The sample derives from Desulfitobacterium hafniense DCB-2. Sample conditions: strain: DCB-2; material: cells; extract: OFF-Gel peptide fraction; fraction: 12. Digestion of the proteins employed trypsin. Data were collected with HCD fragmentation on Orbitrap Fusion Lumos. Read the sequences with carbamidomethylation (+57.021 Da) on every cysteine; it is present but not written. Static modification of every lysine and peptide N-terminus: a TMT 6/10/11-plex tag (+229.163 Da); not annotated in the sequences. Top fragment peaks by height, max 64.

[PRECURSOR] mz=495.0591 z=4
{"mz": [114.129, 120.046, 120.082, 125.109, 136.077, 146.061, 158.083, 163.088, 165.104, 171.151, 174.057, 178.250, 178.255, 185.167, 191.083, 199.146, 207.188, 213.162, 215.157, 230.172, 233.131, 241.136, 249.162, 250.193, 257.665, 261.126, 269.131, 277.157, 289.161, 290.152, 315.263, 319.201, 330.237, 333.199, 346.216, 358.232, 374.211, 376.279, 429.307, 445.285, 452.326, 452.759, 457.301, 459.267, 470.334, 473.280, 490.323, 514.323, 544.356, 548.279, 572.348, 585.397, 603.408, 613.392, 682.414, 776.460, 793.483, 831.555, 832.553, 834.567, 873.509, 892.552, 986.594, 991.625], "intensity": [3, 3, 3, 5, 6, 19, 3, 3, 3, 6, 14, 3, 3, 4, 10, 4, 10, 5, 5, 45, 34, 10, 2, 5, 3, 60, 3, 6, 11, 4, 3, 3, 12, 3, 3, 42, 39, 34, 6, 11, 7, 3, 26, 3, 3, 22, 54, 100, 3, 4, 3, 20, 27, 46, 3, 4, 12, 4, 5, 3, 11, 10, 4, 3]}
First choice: QVGVPYIVVW(kyn)LNK (90%)
Chemical formula: C89[13C]8H155N19[15N]2O22
Calculated mass: 1976.1865 Da
Mass error: +10.5 ppm
Explained intensity: 79%
Bonds covered: 11 of 12
From protein: Elongation factor Tu (tuf, B8G1W4)
Observed mass: 1976.207 Da
Annotation:
376.279	y1
490.323	y2
603.408	y3
793.483	y4
892.552	y5
991.625	y6
358.232	b1
457.301	b2
514.323	b3
613.392	b4
873.509	b6
986.594	b7
585.397	y3-H2O
776.460	y4-NH3
330.237	a1
429.307	a2
171.151	int. VV-CO
185.167	int. IV-CO
199.146	int. VV
213.162	int. IV
233.131	int. PY-CO
249.162	int. YI-CO
261.126	int. PY
277.157	int. YI
290.152	int. VW(kyn)
374.211	int. PYI
473.280	int. VPYI
572.348	int. PYIVV
136.077	Y immonium
230.172	whole tag